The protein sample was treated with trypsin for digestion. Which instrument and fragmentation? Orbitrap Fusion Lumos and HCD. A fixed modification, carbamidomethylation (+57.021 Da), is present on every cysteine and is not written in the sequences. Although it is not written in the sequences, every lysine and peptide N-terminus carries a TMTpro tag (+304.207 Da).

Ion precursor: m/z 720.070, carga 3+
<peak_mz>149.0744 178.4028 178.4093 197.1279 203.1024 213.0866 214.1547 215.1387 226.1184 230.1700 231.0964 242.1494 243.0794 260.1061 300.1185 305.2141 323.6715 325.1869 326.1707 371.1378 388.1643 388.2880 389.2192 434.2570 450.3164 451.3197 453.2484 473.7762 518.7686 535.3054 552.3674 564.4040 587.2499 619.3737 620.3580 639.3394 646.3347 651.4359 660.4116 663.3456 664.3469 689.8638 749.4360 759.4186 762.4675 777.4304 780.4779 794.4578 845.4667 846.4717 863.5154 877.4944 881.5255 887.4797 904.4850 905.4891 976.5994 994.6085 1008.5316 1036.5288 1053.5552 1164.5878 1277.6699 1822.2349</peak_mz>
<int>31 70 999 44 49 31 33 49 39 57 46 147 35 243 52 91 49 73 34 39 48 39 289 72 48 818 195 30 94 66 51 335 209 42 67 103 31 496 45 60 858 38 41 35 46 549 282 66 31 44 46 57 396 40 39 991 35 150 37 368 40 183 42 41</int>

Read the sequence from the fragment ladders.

With a charge of 3+, the precursor at m/z 720.070 amounts to 2157.188 Da as a neutral molecule.

Beginning at water plus a proton (19.018), read the y ions from the C-terminus:
y1 451.3197: +432.3019 = K(+304.21)
y2 564.4040: +113.0843 = L/I
y3 651.4359: +87.0319 = S
y4 780.4779: +129.0420 = E
y5 881.5255: +101.0476 = T
y6 994.6085: +113.0830 = L/I
Subtract the last y ion from the whole peptide (MH+): 1163.59 = a gap, not read here

The b series goes from the N-terminus, and its starting value is a proton (1.007):
b1 434.2570: +433.2497 = E with the terminal +304.21
b2 535.3054: +101.0484 = T
b3 664.3469: +129.0415 = E
b4 777.4304: +113.0835 = L/I
b5 905.4891: +128.0587 = Q
b6 1036.5288: +131.0397 = M
b7 1164.5878: +128.0590 = Q
b8 1277.6699: +113.0821 = L/I

This spectrum was matched to ETELQMQLTESLK, which has a computed mass of 2157.185 Da. Note that the steps do not separate L from I.

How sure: 99%
What each peak is: [(451.3197, "y1"), (564.4040, "y2"), (651.4359, "y3"), (780.4779, "y4"), (881.5255, "y5"), (994.6085, "y6"), (434.2570, "b1"), (535.3054, "b2"), (664.3469, "b3"), (777.4304, "b4"), (905.4891, "b5"), (1036.5288, "b6"), (1164.5878, "b7"), (1277.6699, "b8"), (762.4675, "y4-H2O"), (863.5154, "y5-H2O"), (976.5994, "y6-H2O"), (646.3347, "b3-H2O"), (759.4186, "b4-H2O"), (887.4797, "b5-H2O"), (749.4360, "a4"), (877.4944, "a5"), (1008.5316, "a6"), (197.1279, "int LT-H2O"), (203.1024, "int TE-CO"), (213.0866, "int TE-H2O"), (214.1547, "int LQ-CO"), (215.1387, "int LT"), (231.0964, "int TE"), (242.1494, "int LQ"), (260.1061, "int QM"), (388.1643, "int QMQ"), (305.2141, "cleaved tag")]